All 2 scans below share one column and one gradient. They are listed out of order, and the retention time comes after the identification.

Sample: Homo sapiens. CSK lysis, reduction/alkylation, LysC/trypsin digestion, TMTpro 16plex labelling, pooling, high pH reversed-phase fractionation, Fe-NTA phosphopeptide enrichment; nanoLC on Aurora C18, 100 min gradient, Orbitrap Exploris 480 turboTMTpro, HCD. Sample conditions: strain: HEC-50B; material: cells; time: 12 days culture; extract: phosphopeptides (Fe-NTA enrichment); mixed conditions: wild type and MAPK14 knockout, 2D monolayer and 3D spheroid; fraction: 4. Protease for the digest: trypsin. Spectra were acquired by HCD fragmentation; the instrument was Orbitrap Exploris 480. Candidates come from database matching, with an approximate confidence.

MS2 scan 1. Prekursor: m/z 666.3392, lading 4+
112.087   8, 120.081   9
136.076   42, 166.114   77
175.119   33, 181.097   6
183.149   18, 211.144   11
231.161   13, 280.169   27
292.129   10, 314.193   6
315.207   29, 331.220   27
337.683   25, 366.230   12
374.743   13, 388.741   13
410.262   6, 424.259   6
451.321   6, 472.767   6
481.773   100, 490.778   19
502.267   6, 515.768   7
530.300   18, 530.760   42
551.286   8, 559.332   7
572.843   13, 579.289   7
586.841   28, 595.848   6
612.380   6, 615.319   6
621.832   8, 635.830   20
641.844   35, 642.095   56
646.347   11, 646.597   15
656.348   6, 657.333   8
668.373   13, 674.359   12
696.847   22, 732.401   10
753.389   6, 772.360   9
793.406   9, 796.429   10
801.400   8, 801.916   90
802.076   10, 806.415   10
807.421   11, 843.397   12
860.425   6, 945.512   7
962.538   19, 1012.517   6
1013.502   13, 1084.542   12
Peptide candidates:
1. [TMTpro]-RVS[Phospho]FADPIYQAGLADDIDRR, 0.99
Peak assignments: 175.119 (y1), 331.220 (y2), 166.114 (y2(2+)), 559.332 (y4), 280.169 (y4(2+)), 674.359 (y5), 337.683 (y5(2+)), 860.425 (y7), 515.768 (y9(2+)), 551.286 (y10(2+)), 615.319 (y11(2+)), 696.847 (y12(2+)), 753.389 (y13(2+)), 801.916 (y14(2+)), 231.161 (b1(2+)), 530.760 (b6(2+)), 579.289 (b7(2+)), 635.830 (b8(2+)), 314.193 (y2-NH3), 656.348 (y5-H2O), 657.333 (y5-NH3), 772.360 (y6-NH3), 843.397 (y7-NH3), 1012.517 (y9-H2O), 1013.502 (y9-NH3), 1084.542 (y10-NH3), 793.406 (y14-NH3(2+)), 315.207 (b3-H3PO4(2+)), 388.741 (b4-H3PO4(2+)), 424.259 (b5-H3PO4(2+)), 962.538 (b6-H3PO4), 481.773 (b6-H3PO4(2+)), 530.300 (b7-H3PO4(2+)), 586.841 (b8-H3PO4(2+)), 668.373 (b9-H3PO4(2+)), 732.401 (b10-H3PO4(2+)), 796.429 (b12-H3PO4(2+)), 641.844 (precursor-H3PO4(4+)), 183.149 (internal PI-CO), 211.144 (internal PI), 292.129 (internal YQ), 502.267 (internal PIYQ), 112.087 (imm R-NH3), 120.081 (imm F), 136.076 (imm Y), 642.095 (precursor-H3PO4(4+) 13C)
tR = 65.6 min

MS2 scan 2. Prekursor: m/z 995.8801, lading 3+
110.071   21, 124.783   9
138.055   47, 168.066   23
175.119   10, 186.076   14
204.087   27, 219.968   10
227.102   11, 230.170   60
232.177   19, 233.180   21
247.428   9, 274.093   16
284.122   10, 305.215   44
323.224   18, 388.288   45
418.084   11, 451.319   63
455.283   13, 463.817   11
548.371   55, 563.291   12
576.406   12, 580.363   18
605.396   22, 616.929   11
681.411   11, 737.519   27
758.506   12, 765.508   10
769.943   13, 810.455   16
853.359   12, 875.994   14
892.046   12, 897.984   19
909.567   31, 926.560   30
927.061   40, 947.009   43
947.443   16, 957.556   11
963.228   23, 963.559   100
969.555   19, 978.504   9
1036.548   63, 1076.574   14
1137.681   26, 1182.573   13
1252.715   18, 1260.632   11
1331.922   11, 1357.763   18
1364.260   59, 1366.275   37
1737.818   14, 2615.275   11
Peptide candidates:
1. [TMTpro]-K[TMTpro]GDIDNVK[TMTpro]S[Phospho]PEETEK[TMTpro], 0.99
Peak assignments: 451.319 (y1), 580.363 (y2), 681.411 (y3), 810.455 (y4), 1036.548 (y6), 737.519 (b1), 909.567 (b3), 455.283 (b3(2+)), 1137.681 (b5), 892.046 (b8(2+)), 875.994 (y10-H3PO4(2+)), 926.560 (b9-H3PO4(2+)), 963.228 (precursor-H3PO4(3+)), 305.215 (intact tag), 927.061 (b9-H3PO4(2+) 13C)
tR = 45.0 min